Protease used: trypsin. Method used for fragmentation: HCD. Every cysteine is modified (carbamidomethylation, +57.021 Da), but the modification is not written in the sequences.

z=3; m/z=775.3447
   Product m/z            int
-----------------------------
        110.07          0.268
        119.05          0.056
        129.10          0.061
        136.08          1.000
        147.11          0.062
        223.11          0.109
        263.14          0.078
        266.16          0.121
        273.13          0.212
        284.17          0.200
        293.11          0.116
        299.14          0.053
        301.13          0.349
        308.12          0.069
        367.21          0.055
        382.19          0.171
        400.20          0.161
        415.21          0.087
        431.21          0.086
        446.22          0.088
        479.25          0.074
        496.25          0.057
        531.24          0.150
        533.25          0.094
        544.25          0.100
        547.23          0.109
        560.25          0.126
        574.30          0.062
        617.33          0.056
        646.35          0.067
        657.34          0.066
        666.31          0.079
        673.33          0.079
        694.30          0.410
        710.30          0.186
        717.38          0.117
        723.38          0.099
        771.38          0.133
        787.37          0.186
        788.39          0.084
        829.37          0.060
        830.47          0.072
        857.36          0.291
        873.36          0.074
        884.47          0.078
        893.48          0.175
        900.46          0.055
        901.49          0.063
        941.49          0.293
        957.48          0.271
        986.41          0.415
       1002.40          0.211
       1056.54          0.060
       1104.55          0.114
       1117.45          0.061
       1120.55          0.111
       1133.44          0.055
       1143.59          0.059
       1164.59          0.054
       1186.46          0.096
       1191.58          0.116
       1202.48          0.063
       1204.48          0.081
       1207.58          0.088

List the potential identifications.
HYVMYYEMSYGLNIEM[Oxidation]HK
Probability: 0.95

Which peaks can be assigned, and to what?
110.07 (immonium H), 129.10 (y1-H2O), 136.08 (immonium Y), 147.11 (y1), 263.14 (internal YV), 266.16 (y2-H2O), 273.13 (a2), 284.17 (y2), 293.11 (internal YE), 301.13 (b2), 308.12 (internal SYG), 367.21 (y3-CH4SO), 382.19 (b3-H2O), 400.20 (b3), 431.21 (y3), 479.25 (y8++), 496.25 (y4-CH4SO), 531.24 (b4), 560.25 (y4), 666.31 (a5), 673.33 (y5), 694.30 (b5), 723.38 (y6-CH4SO), 787.37 (y6), 829.37 (a6), 857.36 (b6), 893.48 (y8-CH4SO), 900.46 (y7), 957.48 (y8), 986.41 (b7), 1056.54 (y9-CH4SO), 1117.45 (b8), 1120.55 (y9), 1143.59 (y10-CH4SO), 1186.46 (b9-H2O), 1204.48 (b9), 1207.58 (y10)

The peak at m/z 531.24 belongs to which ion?
For m/z 531.24, the assignment is b4: the first 4 residues (HYVM), charge 1+.

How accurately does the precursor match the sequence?
Expected m/z 775.3443; deviation +0.5 ppm.